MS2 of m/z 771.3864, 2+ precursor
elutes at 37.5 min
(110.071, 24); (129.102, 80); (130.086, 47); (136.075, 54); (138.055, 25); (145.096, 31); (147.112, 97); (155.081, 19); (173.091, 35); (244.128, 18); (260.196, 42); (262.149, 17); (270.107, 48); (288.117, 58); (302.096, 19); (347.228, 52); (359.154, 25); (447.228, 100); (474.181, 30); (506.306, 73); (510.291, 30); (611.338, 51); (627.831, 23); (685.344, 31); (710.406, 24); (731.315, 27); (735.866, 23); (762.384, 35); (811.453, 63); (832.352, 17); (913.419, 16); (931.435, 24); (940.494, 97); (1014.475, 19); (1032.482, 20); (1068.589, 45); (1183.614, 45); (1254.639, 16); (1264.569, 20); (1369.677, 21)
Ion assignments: y1 = 147.112 | y2 = 260.196 | y3 = 347.228 | y4 = 510.291 | y5 = 611.338 | y6 = 710.406 | y7 = 811.453 | y8 = 940.494 | y9 = 1068.589 | y10 = 1183.614 | y11^2 = 627.831 | y12 = 1369.677 | y12^2 = 685.344 | y13^2 = 735.866 | b2 = 173.091 | b3 = 288.117 | b4 = 359.154 | b5 = 474.181 | b7 = 731.315 | b9 = 931.435 | b10 = 1032.482 | y1-H2O = 129.102 | y1-NH3 = 130.086 | b2-H2O = 155.081 | b3-H2O = 270.107 | b9-H2O = 913.419 | b10-H2O = 1014.475 | b12-H2O = 1264.569 | a2 = 145.096 | parent-H2O^2 = 762.384 | internal-DK = 244.128 | internal-DAD = 302.096 | Imm-Y = 136.075
Top hit: ATDADKETVTYSIK, probability 0.99
Elemental formula: C66H108N16O26
Monoisotopic mass: 1540.7621 Da
Matched intensity: 82%
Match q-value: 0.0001
Residues whose order the peaks leave open: none

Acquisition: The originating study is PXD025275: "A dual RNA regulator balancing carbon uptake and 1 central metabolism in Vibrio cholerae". Organism: Vibrio cholerae O1 biovar El Tor str. N16961. Sample details: material: cell lysate immunoprecipitate; genotype: wild type with SPA-tagged vcdP over-expression plasmid; treatment: anti-FLAG pull-down; medium: LB; time: mid-log phase. Peptides were produced with trypsin as the protease. Instrument = Q Exactive Plus; fragmentation = HCD.